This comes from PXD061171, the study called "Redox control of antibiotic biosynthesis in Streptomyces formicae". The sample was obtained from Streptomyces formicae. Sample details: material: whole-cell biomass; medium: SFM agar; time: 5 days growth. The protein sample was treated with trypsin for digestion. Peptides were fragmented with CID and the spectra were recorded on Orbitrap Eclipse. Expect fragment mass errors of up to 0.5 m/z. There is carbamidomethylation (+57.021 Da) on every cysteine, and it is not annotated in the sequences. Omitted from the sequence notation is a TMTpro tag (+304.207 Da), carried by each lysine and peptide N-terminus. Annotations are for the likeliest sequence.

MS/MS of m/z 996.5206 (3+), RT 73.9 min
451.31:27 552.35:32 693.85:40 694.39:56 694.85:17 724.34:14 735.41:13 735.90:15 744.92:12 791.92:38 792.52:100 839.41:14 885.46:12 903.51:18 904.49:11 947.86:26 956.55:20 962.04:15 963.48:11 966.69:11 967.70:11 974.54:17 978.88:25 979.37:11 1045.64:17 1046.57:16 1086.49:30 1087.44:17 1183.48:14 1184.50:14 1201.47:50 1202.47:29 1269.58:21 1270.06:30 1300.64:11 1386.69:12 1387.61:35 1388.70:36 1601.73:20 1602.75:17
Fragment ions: 451.31 (y1 +K) | 552.35 (y2 +T) | 724.34 (y4 +GD) | 839.41 (y5 +D) | 1086.49 (y7 +SC) | 1201.47 (y8 +D) | 1300.64 (y9 +V) | 1387.61 (y10 +S) | 1601.73 (y12 +TL) | 903.51 (b6) | 974.54 (b7 +A) | 1045.64 (b8 +A) | 1386.69 (b12) | 693.85 (b12++) | 744.92 (b13++ +T) | 1183.48 (y8-H2O) | 956.55 (b7-H2O) | 735.41 (b13-H2O++) | 791.92 (b14-H2O++) | 904.49 (b6 iso1) | 1087.44 (y7 iso1) | 1202.47 (y8 iso1) | 1388.70 (y10 iso1) | 1602.75 (y12 iso1)
Interpretation: VTPSTIAAGGQVTLSVDSCDGDTK, 99%
Modified residues: only the fixed ones
Formula: C113[13C]14H213N29[15N]4O46S
Share of listed intensity explained: 58%
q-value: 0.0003
Protein's organism: Streptomyces formicae
Neutral mass: 2986.540 Da